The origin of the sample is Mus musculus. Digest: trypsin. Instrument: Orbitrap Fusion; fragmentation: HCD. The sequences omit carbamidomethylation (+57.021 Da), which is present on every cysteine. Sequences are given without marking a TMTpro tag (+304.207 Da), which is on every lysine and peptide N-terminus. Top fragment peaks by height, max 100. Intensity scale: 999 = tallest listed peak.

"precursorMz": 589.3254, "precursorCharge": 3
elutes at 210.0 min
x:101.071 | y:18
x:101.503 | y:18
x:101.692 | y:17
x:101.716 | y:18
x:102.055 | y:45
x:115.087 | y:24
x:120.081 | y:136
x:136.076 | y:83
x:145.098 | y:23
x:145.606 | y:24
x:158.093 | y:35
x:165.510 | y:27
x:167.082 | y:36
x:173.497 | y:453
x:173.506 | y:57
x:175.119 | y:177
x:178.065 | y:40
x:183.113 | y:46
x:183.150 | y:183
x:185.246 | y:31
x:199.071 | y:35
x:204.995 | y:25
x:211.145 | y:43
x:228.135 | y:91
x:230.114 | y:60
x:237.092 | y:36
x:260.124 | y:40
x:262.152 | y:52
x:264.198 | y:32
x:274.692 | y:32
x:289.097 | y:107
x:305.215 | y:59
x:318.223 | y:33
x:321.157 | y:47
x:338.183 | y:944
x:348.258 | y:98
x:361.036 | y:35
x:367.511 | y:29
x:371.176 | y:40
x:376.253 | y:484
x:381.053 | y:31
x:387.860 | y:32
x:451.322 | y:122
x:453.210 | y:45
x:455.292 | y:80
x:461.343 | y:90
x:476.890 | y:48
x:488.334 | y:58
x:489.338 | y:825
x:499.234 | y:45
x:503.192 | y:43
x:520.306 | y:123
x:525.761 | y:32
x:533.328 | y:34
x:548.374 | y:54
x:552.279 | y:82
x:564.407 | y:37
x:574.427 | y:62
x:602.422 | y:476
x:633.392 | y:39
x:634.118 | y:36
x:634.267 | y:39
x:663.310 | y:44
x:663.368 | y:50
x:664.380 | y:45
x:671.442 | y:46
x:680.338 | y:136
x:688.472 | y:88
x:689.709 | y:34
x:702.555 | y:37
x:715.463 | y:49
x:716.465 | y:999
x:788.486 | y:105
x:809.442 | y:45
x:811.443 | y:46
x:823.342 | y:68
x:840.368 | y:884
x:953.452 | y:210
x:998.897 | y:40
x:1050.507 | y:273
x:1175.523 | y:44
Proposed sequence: AILNPLCQVDYR (secure, 99%)
PTMs: only the fixed ones; Molecular formula: C72[13C]7H129N19[15N]2O22S; Error: +1.5 ppm; Intensity explained: 72%; Backbone bonds with an ion: 11 of 11; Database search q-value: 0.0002; Source protein: Protein transport protein Sec23B (Sec23b, Q9D662); Organism: Mus musculus; Order not fixed by the main ion series: none
Fragment assignments:
* 716.465 = b4
* 338.183 = y2
* 840.368 = y6
* 489.338 = b2
* 376.253 = b1
* 602.422 = b3
* 1050.507 = y8
* 953.452 = y7
* 183.150 = int. PL-CO
* 175.119 = y1
* 680.338 = y5
* 289.097 = int. CQ
* 348.258 = a1
* 228.135 = int. LN
* 461.343 = a2
* 688.472 = a4
* 136.076 = imm. Y
* 552.279 = y4
* 823.342 = y6-NH3
* 574.427 = a3
* 305.215 = tag ion
* 321.157 = y2-NH3
* 453.210 = y3
* 499.234 = int. PLCQ
* 663.310 = y5-NH3
* 503.192 = int. CQVD
* 211.145 = int. PL
* 371.176 = int. PLC
* 158.093 = y1-NH3
* 525.761 = y8²⁺
* 101.071 = imm. Q